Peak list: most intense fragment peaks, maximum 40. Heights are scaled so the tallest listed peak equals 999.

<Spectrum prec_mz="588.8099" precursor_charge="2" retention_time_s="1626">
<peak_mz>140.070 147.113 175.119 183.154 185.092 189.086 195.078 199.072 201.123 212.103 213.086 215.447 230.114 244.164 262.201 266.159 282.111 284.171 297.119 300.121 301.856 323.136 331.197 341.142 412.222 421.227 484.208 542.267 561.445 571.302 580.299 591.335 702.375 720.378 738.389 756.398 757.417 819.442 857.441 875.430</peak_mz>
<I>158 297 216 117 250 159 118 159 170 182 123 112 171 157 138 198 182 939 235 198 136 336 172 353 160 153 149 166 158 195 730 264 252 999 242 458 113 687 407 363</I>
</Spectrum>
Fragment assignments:
  147.113 y1
  284.171 y2
  421.227 y3
  591.335 y5
  720.378 y6
  819.442 y7
  230.114 b2
  756.398 b7
  266.159 y2-H2O
  702.375 y6-H2O
  212.103 b2-H2O
  213.086 b2-NH3
  341.142 b3-NH3
  875.430 b8-H2O
  580.299 precursor-NH3++
Candidate peptides:
1. QTQVEGLHHK	near certain, 99%
Mods: none
Theoretical neutral mass: 1175.6047 Da
Mass error: +0.4 ppm

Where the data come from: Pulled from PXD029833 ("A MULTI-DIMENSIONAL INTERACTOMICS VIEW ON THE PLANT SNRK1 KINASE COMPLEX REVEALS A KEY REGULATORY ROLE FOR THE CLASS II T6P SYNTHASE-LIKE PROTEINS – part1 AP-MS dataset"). The biological material was derived from Arabidopsis thaliana. Digest: trypsin.